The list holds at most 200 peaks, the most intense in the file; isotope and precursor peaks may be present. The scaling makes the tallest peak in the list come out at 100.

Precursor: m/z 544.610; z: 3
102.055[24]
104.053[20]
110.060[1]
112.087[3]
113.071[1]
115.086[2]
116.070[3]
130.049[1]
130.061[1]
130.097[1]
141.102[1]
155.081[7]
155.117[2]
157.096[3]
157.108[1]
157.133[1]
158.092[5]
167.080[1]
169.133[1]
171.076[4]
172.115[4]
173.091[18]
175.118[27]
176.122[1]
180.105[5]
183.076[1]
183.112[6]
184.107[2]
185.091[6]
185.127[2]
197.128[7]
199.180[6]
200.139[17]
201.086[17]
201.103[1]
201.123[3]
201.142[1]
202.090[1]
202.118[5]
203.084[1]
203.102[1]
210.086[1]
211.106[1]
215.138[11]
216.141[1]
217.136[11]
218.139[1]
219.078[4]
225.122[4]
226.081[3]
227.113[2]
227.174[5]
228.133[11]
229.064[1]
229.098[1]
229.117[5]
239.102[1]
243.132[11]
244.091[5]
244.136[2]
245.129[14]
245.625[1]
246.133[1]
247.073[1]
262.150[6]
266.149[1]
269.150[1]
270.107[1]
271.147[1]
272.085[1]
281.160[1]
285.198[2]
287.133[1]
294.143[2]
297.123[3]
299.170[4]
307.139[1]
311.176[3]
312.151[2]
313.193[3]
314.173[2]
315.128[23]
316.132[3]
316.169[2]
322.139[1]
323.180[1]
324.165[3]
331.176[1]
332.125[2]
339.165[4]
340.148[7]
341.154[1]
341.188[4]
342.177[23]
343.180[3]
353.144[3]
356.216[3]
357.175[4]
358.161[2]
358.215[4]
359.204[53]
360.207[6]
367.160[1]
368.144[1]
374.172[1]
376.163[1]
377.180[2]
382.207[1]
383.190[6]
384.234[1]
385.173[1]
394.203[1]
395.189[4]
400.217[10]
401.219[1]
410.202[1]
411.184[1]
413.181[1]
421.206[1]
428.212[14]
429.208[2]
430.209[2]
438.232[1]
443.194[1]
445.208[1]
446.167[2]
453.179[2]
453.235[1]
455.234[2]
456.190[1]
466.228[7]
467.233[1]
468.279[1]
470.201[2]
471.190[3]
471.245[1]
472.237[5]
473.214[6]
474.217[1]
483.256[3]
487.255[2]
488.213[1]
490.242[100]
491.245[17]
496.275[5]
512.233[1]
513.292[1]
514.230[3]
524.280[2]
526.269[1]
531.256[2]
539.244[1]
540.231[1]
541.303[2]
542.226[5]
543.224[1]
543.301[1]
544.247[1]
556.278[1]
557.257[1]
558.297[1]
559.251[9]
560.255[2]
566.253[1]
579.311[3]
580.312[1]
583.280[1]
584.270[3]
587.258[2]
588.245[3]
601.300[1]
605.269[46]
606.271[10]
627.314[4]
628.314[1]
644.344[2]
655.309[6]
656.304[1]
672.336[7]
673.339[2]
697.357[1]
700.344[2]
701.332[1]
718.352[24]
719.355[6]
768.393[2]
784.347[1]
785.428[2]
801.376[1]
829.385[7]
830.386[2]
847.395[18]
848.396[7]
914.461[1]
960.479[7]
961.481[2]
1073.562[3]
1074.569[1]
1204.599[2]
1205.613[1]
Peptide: AENIMLLELDMPSR
Match confidence: 99%
PTMs: none
Elemental formula: C69H118N18O23S2
Monoisotopic mass: 1630.8059 Da
Share of listed intensity explained: 79%
Bonds covered: 12 of 13
Protein match: Kinesin-like protein KIF3B (Kif3b, Q61771)
Position in protein: 657-670
Organism: Mus musculus
Neutral mass: 1630.808 Da
Assigned peaks:
- 102.06: E immonium
- 104.05: M immonium
- 112.09: R-NH3 immonium
- 157.10: int PS-CO
- 157.11: y1-H2O
- 158.09: y1-NH3
- 167.08: int PS-H2O
- 173.09: a2
- 175.12: y1
- 176.12: y1 M+1
- 180.11: y3 2+
- 183.08: b2-H2O
- 185.09: int PS
- 199.18: int LL-CO
- 200.14: int NI-CO
- 201.09: b2
- 201.10: int MP-CO
- 201.12: int LD-CO
- 215.14: int LE-CO
- 216.14: int LE-CO M+1
- 217.14: int IM-CO
- 218.14: int IM-CO M+1
- 219.08: int DM-CO
- 225.12: int LE-H2O
- 226.08: int EN-H2O
- 227.17: int LL
- 228.13: int NI
- 229.10: int MP
- 229.12: int LD
- 243.13: int LE
- 244.09: int EN
- 244.14: int LE M+1
- 245.13: int IM
- 245.63: y4 2+
- 246.13: int IM M+1
- 247.07: int DM
- 262.15: y2
- 287.13: a3
- 315.13: b3
- 316.13: int MPS
- 339.17: int ENI-H2O
- 340.15: int ELD-H2O
- 341.15: int ELD-H2O M+1
- 341.19: y3-H2O
- 342.18: y3-NH3
- 343.18: y3-NH3 M+1
- 356.22: int LLE
- 357.18: int ENI
- 358.16: int ELD
- 358.22: int IML
- 359.20: y3
- 360.21: y3 M+1
- 400.22: a4
- 401.22: a4 M+1
- 410.20: b4-H2O
- 411.18: b4-NH3
- 428.21: b4
- 471.25: int LELD
- 472.24: y4-H2O
- 473.21: y4-NH3
- 474.22: y4-NH3 M+1
- 487.26: int MLLE
- 488.21: int ENIM
- 490.24: y4
- 491.25: y4 M+1
- 531.26: a5
- 542.23: b5-NH3
- 559.25: b5
- 560.26: b5 M+1
- 587.26: y5-H2O
- 588.25: y5-NH3
- 605.27: y5
- 606.27: y5 M+1
- 644.34: a6
- 655.31: b6-NH3
- 672.34: b6
- 673.34: b6 M+1
- 700.34: y6-H2O
- 701.33: y6-NH3
- 718.35: y6
- 719.36: y6 M+1
- 768.39: b7-NH3
- 829.39: y7-H2O
- 830.39: y7-H2O M+1
- 847.40: y7
- 848.40: y7 M+1
- 914.46: b8
- 960.48: y8
- 961.48: y8 M+1
- 1073.56: y9
- 1074.57: y9 M+1
- 1204.60: y10
- 1205.61: y10 M+1

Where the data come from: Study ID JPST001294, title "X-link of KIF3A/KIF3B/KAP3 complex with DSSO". The sample was sourced from Mus musculus. Cross-linking mass spectrometry of the mouse kinesin-2 complex KIF3A/KIF3B/KAP3 using the cleavable cross-linker DSSO to map cross-link sites and inform the complex architecture. A single run is available. The sample: material: purified KIF3A/KIF3B/KAP3 protein complex; treatment: cross-linked with DSSO. Proteins were proteolysed with trypsin. Measured on Q Exactive (HCD).